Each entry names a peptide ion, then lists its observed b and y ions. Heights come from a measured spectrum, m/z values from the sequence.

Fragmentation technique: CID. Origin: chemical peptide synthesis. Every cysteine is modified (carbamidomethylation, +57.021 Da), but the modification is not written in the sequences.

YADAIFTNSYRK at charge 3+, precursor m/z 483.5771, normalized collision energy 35
{147.113, 6} y1,
{152.111, 1} y2++,
{233.642, 1} y3++,
{235.108, 102} b2,
{277.158, 6} y4++,
{303.214, 1} y2,
{334.180, 7} y5++,
{350.135, 28} b3,
{384.704, 12} y6++,
{421.172, 13} b4,
{458.238, 49} y7++,
{466.277, 6} y3,
{514.780, 91} y8++,
{534.256, 11} b5,
{550.298, 57} y9++,
{553.309, 8} y4,
{607.812, 999} y10++,
{643.330, 317} y11++,
{651.809, 2} b11++,
{667.352, 26} y5,
{681.324, 3} b6,
{768.400, 5} y6,
{782.372, 2} b7,
{896.415, 1} b8,
{915.468, 4} y7,
{983.447, 1} b9,
{1028.552, 1} y8

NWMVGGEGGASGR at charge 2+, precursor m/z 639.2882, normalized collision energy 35
{175.119, 1} y1,
{232.140, 19} y2,
{252.630, 2} y6++,
{301.130, 302} b2,
{317.151, 1} y7++,
{319.172, 68} y3,
{374.173, 2} y9++,
{390.210, 31} y4,
{423.707, 7} y10++,
{432.170, 492} b3,
{447.231, 62} y5,
{489.227, 42} y11++,
{504.252, 215} y6,
{531.238, 337} b4,
{582.267, 84} y12++,
{588.260, 76} b5,
{633.295, 69} y7,
{645.281, 7} b6,
{690.317, 209} y8,
{747.338, 999} y9,
{774.324, 90} b7,
{831.345, 30} b8,
{846.406, 619} y10,
{888.367, 21} b9,
{959.404, 61} b10,
{977.447, 557} y11,
{1046.436, 35} b11,
{1103.458, 21} b12,
{1163.526, 4} y12

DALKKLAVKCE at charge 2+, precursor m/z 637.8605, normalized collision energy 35
{187.071, 21} b2,
{300.155, 73} b3,
{308.091, 408} y2,
{335.218, 9} b6++,
{360.191, 15} y6++,
{420.271, 39} b8++,
{424.239, 29} y7++,
{428.250, 61} b4,
{436.186, 300} y3,
{484.319, 189} b9++,
{488.286, 169} y8++,
{535.254, 192} y4,
{544.828, 155} y9++,
{556.345, 188} b5,
{564.334, 891} b10++,
{580.347, 999} y10++,
{606.292, 354} y5,
{669.429, 141} b6,
{719.376, 281} y6,
{740.466, 237} b7,
{839.535, 580} b8,
{847.471, 450} y7,
{967.630, 234} b9,
{975.566, 155} y8,
{1088.650, 20} y9,
{1127.661, 203} b10

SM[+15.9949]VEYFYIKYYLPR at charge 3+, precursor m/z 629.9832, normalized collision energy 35
{175.119, 1} y1,
{193.132, 1} y3++,
{235.075, 46} b2,
{272.172, 20} y2,
{334.143, 29} b3,
{356.195, 34} y5++,
{385.256, 27} y3,
{420.242, 25} y6++,
{463.186, 14} b4,
{476.784, 11} y7++,
{548.319, 38} y4,
{558.316, 35} y8++,
{589.284, 24} b9++,
{631.850, 3} y9++,
{670.815, 11} b10++,
{711.382, 65} y5,
{713.382, 135} y10++,
{752.347, 7} b11++,
{773.317, 11} b6,
{777.903, 362} y11++,
{808.889, 15} b12++,
{827.437, 999} y12++,
{839.477, 17} y6,
{857.415, 8} b13++,
{900.955, 9} y13++,
{936.381, 9} b7,
{952.561, 9} y7,
{1049.465, 15} b8,
{1115.625, 3} y8,
{1177.560, 2} b9,
{1262.693, 1} y9,
{1340.623, 1} b10,
{1425.757, 1} y10

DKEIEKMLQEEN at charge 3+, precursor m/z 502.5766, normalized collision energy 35
{187.090, 12} b3++,
{244.129, 58} b2,
{262.103, 30} y2,
{308.153, 8} b5++,
{372.200, 41} b6++,
{373.172, 92} b3,
{391.146, 70} y3,
{437.721, 43} b7++,
{446.216, 31} y7++,
{486.256, 90} b4,
{494.263, 263} b8++,
{519.205, 64} y4,
{558.292, 197} b9++,
{567.279, 29} y9++,
{615.298, 64} b5,
{622.813, 190} b10++,
{631.800, 72} y10++,
{632.289, 72} y5,
{687.334, 999} b11++,
{695.848, 16} y11++,
{743.393, 29} b6,
{763.329, 19} y6,
{874.434, 9} b7,
{891.424, 6} y7,
{987.518, 4} b8,
{1115.577, 1} b9,
{1244.619, 1} b10

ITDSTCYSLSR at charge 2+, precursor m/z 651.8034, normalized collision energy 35
{215.139, 134} b2,
{262.151, 162} y2,
{313.169, 15} y5++,
{330.166, 100} b3,
{375.235, 166} y3,
{393.184, 6} y6++,
{417.198, 103} b4,
{443.708, 46} y7++,
{462.267, 406} y4,
{487.224, 14} y8++,
{518.246, 94} b5,
{544.737, 145} y9++,
{595.261, 322} y10++,
{625.330, 421} y5,
{678.276, 62} b6,
{785.361, 610} y6,
{841.340, 101} b7,
{886.409, 375} y7,
{928.372, 62} b8,
{973.441, 353} y8,
{1041.456, 99} b9,
{1088.468, 999} y9,
{1128.488, 28} b10,
{1189.515, 131} y10

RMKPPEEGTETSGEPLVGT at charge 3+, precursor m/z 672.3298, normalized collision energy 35
{257.152, 2} b4++,
{276.155, 15} y3,
{288.149, 2} b2,
{305.678, 1} b5++,
{370.200, 9} b6++,
{389.239, 3} y4,
{416.244, 9} b3,
{434.721, 11} b7++,
{463.232, 5} b8++,
{486.292, 131} y5,
{513.297, 7} b4,
{513.755, 10} b9++,
{578.277, 64} b10++,
{610.349, 6} b5,
{615.335, 26} y6,
{628.801, 35} b11++,
{672.317, 1} b12++,
{672.356, 1} y7,
{700.827, 29} b13++,
{739.392, 4} b6,
{759.388, 8} y8,
{765.349, 804} b14++,
{813.875, 9} b15++,
{860.436, 13} y9,
{864.420, 3} y17++,
{868.435, 7} b7,
{870.417, 828} b16++,
{919.951, 999} b17++,
{925.456, 4} b8,
{929.941, 5} y18++,
{948.462, 102} b18++,
{989.479, 2} y10,
{1026.504, 2} b9,
{1147.548, 2} y12,
{1155.546, 2} b10,
{1276.590, 1} y13,
{1400.647, 1} b13,
{1529.690, 2} b14

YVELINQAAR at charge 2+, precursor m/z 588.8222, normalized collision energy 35
{175.119, 37} y1,
{246.156, 124} y2,
{263.139, 351} b2,
{280.151, 6} y5++,
{317.193, 150} y3,
{336.693, 10} y6++,
{392.182, 295} b3,
{393.235, 76} y7++,
{445.252, 133} y4,
{457.756, 200} y8++,
{505.266, 419} b4,
{507.291, 42} y9++,
{559.295, 952} y5,
{618.350, 369} b5,
{672.379, 662} y6,
{732.393, 63} b6,
{785.463, 567} y7,
{860.451, 92} b7,
{914.505, 999} y8,
{931.488, 110} b8,
{1002.525, 95} b9,
{1013.574, 18} y9

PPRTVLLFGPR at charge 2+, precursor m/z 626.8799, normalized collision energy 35
{175.119, 2} y1,
{195.113, 22} b2,
{272.172, 23} y2,
{276.169, 9} b5++,
{295.176, 20} y5++,
{329.193, 48} y3,
{351.214, 66} b3,
{389.253, 14} b7++,
{401.253, 5} y7++,
{452.262, 22} b4,
{476.262, 83} y4,
{491.298, 22} b9++,
{529.827, 999} y9++,
{551.330, 45} b5,
{578.353, 500} y10++,
{589.346, 89} y5,
{664.414, 73} b6,
{702.430, 102} y6,
{777.498, 220} b7,
{801.498, 165} y7,
{902.546, 567} y8,
{924.567, 278} b8,
{981.588, 270} b9,
{1058.647, 37} y9,
{1078.641, 54} b10,
{1155.700, 7} y10

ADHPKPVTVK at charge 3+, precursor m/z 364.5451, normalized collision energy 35
{123.594, 1} y2++,
{147.113, 117} y1,
{174.118, 13} y3++,
{187.071, 143} b2,
{211.095, 16} b4++,
{223.652, 4} y4++,
{246.181, 41} y2,
{272.179, 999} y5++,
{275.143, 163} b5++,
{323.669, 109} b6++,
{324.130, 396} b3,
{336.226, 132} y6++,
{347.229, 468} y3,
{373.203, 83} b7++,
{384.753, 903} y7++,
{421.183, 57} b4,
{423.727, 98} b8++,
{446.297, 178} y4,
{453.282, 723} y8++,
{473.261, 469} b9++,
{510.795, 277} y9++,
{543.350, 550} y5,
{549.278, 178} b5,
{646.331, 9} b6,
{671.445, 24} y6,
{745.399, 20} b7,
{768.498, 41} y7,
{846.447, 17} b8